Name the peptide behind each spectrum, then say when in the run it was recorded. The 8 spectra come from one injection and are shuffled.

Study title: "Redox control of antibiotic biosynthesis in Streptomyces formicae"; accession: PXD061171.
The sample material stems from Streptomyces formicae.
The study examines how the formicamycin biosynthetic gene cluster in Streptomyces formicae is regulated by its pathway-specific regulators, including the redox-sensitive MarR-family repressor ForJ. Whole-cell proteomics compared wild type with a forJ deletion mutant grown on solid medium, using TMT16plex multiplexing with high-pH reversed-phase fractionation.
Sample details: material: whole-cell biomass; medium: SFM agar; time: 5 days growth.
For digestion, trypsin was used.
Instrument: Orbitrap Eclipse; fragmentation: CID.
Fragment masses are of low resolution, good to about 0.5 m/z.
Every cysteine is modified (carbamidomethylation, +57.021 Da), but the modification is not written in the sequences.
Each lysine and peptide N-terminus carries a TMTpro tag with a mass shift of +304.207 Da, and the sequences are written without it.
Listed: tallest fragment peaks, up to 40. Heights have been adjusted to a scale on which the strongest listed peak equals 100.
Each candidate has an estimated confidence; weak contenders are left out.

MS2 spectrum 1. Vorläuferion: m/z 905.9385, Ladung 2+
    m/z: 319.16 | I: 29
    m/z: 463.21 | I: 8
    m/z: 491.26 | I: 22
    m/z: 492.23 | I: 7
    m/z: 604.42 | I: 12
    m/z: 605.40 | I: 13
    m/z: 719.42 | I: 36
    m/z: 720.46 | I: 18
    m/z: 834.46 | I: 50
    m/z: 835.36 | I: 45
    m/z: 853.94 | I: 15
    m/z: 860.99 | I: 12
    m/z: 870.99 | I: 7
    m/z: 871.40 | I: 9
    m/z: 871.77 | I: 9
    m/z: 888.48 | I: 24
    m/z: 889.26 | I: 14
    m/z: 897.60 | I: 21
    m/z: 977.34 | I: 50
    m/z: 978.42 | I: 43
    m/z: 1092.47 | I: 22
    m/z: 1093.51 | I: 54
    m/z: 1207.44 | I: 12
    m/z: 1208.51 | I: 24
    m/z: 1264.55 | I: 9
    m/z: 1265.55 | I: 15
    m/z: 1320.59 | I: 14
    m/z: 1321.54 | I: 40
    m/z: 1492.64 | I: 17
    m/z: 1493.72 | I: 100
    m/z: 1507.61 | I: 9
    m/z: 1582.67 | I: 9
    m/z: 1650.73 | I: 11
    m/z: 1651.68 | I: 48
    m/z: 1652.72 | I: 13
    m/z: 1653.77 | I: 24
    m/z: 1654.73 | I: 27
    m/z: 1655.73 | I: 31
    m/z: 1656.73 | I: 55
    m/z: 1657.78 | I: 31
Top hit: WLDDACAQLDGSR
Est. probability: 0.99
Other candidates: none found
Ions assigned: 319.16 [y3], 463.21 [a1], 491.26 [b1], 492.23 [b1 isotope], 604.42 [b2 or y11²⁺], 719.42 [b3], 720.46 [b3 isotope], 834.46 [b4], 888.48 [y8-H2O or b5-NH3], 977.34 [y9], 1092.47 [y10], 1207.44 [y11], 1264.55 [b8], 1320.59 [y12], 1492.64 [b10]
Recorded at 76.8 min

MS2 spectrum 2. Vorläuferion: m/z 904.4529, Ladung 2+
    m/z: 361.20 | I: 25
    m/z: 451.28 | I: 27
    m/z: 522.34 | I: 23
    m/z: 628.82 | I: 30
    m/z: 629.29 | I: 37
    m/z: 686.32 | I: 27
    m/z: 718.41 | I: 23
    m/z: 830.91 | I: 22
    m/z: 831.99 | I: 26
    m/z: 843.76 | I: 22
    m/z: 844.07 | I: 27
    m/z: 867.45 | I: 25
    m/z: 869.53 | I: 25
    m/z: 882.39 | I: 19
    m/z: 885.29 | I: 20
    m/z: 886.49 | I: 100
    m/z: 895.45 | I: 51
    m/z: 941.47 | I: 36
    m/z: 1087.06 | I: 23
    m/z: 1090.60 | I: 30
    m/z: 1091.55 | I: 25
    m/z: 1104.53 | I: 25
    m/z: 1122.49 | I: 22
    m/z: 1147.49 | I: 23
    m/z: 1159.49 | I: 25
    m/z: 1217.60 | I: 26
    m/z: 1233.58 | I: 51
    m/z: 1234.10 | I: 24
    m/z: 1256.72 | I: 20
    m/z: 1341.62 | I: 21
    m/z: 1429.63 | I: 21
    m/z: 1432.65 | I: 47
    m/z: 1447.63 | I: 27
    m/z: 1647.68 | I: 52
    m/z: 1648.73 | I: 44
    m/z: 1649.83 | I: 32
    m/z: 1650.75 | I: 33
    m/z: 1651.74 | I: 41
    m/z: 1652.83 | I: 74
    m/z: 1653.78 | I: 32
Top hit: ASWYEYITEWR
Est. probability: 0.99
Other candidates: none found
Ions assigned: 361.20 [y2], 686.32 [y5-H2O], 867.45 [y6], 895.45 [precursor-H2O²⁺], 941.47 [b5], 1104.53 [b6], 1159.49 [y8], 1217.60 [b7], 1429.63 [b9-H2O], 1432.65 [y10], 1447.63 [b9]
Recorded at 98.3 min

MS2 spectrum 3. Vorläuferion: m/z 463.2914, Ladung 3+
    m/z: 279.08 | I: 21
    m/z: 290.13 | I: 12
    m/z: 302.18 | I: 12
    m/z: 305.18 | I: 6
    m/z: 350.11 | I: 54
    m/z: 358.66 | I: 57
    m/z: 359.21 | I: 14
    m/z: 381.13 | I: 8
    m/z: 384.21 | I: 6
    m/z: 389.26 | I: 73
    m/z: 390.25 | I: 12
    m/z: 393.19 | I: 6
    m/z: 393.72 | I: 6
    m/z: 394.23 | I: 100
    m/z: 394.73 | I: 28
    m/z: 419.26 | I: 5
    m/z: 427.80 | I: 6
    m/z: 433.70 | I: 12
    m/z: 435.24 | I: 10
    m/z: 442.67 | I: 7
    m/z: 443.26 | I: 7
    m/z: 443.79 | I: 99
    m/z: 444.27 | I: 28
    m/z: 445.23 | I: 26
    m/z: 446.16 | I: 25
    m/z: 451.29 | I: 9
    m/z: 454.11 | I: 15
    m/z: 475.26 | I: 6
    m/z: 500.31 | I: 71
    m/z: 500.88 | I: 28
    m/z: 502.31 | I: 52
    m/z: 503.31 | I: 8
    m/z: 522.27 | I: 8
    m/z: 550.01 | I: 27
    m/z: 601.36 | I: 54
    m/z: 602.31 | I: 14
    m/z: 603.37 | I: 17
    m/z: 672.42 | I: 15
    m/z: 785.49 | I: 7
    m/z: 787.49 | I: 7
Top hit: AVQLAVLVDR
Est. probability: 0.99
Other candidates: none found
Ions assigned: 290.13 [y2], 384.21 [y7-H2O²⁺], 389.26 [y3], 390.25 [y3 isotope], 393.19 [y7²⁺], 394.23 [b5²⁺], 443.79 [b6²⁺], 475.26 [b2], 500.31 [b7²⁺], 502.31 [y4], 503.31 [y4 isotope], 550.01 [b8²⁺], 601.36 [y5], 602.31 [y5 isotope], 603.37 [b3], 672.42 [y6], 785.49 [y7], 787.49 [b5]
Recorded at 80.8 min

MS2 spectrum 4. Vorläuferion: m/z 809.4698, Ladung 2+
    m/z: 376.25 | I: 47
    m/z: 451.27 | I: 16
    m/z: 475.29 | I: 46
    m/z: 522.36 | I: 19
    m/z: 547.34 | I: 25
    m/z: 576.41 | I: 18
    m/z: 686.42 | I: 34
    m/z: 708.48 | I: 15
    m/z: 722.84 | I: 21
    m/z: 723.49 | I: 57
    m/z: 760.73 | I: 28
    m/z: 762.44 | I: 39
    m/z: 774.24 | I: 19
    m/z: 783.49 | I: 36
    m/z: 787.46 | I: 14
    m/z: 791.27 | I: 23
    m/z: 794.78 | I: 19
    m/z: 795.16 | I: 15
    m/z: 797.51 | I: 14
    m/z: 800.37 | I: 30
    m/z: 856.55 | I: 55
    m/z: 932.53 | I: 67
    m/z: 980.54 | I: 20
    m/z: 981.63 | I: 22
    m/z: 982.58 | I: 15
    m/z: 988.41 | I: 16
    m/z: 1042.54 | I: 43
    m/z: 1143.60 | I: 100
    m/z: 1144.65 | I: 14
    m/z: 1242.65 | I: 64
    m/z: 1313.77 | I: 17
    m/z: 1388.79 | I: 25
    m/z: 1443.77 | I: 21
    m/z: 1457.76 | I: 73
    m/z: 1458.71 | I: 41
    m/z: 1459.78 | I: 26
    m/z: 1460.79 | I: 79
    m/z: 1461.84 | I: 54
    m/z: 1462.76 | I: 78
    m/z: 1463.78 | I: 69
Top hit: AVTGEGLPLMAVR
Est. probability: 0.99
Other candidates: none found
Ions assigned: 376.25 [b1], 475.29 [b2], 576.41 [b3], 686.42 [y6], 762.44 [b5], 800.37 [precursor-H2O²⁺], 856.55 [y8], 932.53 [b7], 1042.54 [y10], 1143.60 [y11], 1144.65 [y11 isotope], 1242.65 [y12], 1443.77 [b12]
Recorded at 80.6 min

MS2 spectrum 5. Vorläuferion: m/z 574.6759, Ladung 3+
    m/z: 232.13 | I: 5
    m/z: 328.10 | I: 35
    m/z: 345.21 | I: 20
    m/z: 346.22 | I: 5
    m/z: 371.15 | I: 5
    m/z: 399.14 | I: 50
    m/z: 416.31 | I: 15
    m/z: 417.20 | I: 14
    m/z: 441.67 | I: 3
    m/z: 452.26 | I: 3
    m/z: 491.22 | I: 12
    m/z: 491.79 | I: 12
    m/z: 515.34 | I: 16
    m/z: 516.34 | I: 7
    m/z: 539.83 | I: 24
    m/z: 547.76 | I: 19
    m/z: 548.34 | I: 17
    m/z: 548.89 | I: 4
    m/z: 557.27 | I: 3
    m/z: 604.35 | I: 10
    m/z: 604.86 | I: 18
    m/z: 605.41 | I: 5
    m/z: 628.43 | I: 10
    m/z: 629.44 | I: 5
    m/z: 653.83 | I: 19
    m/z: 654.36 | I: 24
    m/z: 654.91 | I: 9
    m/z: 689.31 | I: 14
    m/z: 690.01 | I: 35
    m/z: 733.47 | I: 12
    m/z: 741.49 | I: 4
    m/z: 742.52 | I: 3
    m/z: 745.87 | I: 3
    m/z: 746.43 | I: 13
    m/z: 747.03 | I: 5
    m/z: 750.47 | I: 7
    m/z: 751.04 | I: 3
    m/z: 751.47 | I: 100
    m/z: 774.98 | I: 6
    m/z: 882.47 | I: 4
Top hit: TFEAEVLLVAIGR
Est. probability: 0.99
Other candidates: none found
Ions assigned: 232.13 [y2], 345.21 [y3], 371.15 [y7²⁺], 416.31 [y4], 491.22 [b6²⁺], 515.34 [y5], 516.34 [y5 isotope], 547.76 [b7²⁺], 604.35 [b8²⁺], 628.43 [y6], 653.83 [b9²⁺], 689.31 [b10²⁺], 741.49 [y7], 742.52 [y7 isotope], 746.43 [b11²⁺], 882.47 [b5]
Recorded at 104.1 min

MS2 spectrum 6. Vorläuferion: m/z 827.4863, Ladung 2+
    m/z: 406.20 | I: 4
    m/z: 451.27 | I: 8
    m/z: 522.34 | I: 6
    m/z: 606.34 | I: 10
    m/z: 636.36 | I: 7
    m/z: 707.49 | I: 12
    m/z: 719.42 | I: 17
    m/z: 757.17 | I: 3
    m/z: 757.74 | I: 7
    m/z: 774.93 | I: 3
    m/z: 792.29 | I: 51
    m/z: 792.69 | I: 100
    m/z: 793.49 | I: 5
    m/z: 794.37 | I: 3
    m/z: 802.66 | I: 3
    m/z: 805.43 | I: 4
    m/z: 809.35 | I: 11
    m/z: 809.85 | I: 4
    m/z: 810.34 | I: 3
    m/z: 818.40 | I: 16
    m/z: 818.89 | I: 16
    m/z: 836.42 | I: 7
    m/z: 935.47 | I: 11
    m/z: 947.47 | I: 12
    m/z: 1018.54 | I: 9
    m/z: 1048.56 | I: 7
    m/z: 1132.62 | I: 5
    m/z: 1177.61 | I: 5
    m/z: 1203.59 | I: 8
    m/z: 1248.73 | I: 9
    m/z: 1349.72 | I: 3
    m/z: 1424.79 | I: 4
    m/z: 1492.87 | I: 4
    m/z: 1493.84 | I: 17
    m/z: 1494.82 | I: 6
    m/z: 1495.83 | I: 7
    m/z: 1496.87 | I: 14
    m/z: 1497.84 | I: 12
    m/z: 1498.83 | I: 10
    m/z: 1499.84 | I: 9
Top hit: TAEIVEANAK
Est. probability: 0.99
Other candidates: none found
Ions assigned: 406.20 [b1], 451.27 [y1], 522.34 [y2], 606.34 [b3], 636.36 [y3], 707.49 [y4], 719.42 [b4], 836.42 [y5], 935.47 [y6], 947.47 [b6], 1018.54 [b7], 1048.56 [y7], 1132.62 [b8], 1177.61 [y8], 1203.59 [b9], 1248.73 [y9]
Recorded at 58.7 min

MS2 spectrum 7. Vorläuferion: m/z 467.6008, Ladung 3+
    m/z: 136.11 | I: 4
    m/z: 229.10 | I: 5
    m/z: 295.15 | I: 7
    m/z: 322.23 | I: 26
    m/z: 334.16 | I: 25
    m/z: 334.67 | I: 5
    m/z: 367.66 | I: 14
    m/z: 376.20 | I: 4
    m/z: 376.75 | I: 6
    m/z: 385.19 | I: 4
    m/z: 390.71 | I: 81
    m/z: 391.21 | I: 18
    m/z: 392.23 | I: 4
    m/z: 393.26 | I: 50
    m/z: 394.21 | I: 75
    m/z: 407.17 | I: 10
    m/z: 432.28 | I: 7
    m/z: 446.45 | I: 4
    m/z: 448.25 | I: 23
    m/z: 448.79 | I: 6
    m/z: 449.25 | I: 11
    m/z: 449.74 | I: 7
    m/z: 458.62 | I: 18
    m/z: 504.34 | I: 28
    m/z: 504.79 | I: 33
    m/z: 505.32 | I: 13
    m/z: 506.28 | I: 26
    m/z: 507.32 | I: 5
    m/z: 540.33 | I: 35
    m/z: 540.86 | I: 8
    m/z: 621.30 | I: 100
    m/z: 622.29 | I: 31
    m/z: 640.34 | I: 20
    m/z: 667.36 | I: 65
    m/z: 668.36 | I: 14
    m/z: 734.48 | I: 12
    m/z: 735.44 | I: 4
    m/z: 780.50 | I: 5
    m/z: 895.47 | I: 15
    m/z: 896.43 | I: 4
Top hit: AQYLDIAFR
Est. probability: 0.99
Other candidates: none found
Ions assigned: 136.11 [Imm-Y], 322.23 [y2], 367.66 [y6²⁺], 390.71 [b4²⁺], 393.26 [y3], 448.25 [b5²⁺], 449.74 [y7²⁺], 504.34 [b2], 504.79 [b6²⁺], 506.28 [y4], 507.32 [y4 isotope], 540.33 [b7²⁺], 621.30 [y5], 622.29 [y5 isotope], 667.36 [b3], 668.36 [b3 isotope], 734.48 [y6], 735.44 [y6 isotope], 780.50 [b4], 895.47 [b5], 896.43 [b5 isotope]
Recorded at 81.4 min

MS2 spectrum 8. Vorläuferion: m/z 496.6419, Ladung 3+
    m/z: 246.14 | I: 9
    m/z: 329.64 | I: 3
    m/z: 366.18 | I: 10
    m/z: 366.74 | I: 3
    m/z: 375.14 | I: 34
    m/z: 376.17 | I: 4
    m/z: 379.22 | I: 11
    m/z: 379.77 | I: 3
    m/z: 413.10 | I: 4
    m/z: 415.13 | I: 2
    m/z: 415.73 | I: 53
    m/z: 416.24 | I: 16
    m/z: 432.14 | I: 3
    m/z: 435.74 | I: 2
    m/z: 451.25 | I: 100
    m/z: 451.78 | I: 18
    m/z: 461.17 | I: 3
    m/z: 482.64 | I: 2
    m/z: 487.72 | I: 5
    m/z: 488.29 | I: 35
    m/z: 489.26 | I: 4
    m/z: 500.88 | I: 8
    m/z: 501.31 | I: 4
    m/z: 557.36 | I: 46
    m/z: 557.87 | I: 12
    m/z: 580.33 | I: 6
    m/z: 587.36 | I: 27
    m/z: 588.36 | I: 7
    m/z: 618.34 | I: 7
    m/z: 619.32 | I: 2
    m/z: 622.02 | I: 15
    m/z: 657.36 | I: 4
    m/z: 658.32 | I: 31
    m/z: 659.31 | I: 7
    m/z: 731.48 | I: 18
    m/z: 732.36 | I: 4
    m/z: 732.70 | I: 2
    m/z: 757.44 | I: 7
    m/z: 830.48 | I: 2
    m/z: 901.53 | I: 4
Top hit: EALLVAVLEAR
Est. probability: 0.99
Other candidates: none found
Ions assigned: 246.14 [y2], 329.64 [y6²⁺], 366.18 [b4²⁺], 375.14 [y3], 376.17 [y3 isotope], 379.22 [y7²⁺], 415.73 [b5²⁺], 435.74 [y8²⁺], 451.25 [b6²⁺], 488.29 [y4], 489.26 [y4 isotope], 500.88 [b7²⁺], 557.36 [b8²⁺], 587.36 [y5], 588.36 [y5 isotope], 618.34 [b3], 619.32 [b3 isotope], 622.02 [b9²⁺], 657.36 [b10²⁺], 658.32 [y6], 659.31 [y6 isotope], 731.48 [b4], 732.36 [b4 isotope], 757.44 [y7], 830.48 [b5], 901.53 [b6]
Recorded at 101.1 min